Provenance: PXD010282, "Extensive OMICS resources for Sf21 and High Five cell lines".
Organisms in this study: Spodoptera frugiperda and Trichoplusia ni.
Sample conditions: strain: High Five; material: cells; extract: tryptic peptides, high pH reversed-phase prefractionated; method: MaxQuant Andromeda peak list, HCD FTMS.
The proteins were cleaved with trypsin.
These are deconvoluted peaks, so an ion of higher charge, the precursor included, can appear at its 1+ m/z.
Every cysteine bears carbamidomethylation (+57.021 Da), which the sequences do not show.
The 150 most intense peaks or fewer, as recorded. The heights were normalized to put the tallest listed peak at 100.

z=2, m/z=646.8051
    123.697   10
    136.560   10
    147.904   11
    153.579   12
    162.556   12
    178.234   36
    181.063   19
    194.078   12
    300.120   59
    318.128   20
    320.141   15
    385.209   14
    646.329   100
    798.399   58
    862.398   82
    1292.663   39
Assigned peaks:
862.398  y7+
318.128  b3+
798.399  y7-CH4SO+
300.120  b3-H2O+
Putative IDs:
* ESTIPELNDM[Oxidation]K [0.60]